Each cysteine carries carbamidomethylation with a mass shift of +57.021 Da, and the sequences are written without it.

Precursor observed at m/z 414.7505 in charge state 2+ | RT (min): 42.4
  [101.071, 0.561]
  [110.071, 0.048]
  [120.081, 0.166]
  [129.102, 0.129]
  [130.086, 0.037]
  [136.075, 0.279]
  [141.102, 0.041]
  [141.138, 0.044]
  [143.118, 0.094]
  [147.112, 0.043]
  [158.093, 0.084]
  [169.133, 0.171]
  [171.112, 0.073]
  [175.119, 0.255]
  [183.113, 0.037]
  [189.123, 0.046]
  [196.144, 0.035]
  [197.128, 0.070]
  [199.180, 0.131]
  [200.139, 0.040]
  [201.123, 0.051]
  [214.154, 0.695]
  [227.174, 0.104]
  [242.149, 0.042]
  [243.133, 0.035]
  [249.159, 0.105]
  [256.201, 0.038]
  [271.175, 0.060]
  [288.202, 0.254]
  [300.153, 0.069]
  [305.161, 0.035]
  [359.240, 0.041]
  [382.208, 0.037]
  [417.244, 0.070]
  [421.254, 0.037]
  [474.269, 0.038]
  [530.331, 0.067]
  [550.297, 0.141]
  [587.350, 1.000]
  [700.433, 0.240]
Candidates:
1. QLIDALR - low
2. QLIDAIR - low
3. IQDLAIR - very low
Peak assignments, assuming the first:
587.350 y5
214.154 a2
101.071 a1
175.119 y1
288.202 y2
700.433 y6
199.180 int LI-CO
227.174 int LI
158.093 y1-NH3
300.153 int IDA
271.175 y2-NH3
242.149 b2
359.240 y3
474.269 y4

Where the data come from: The protease used was trypsin. The instrument was Q Exactive, and the fragmentation method was HCD.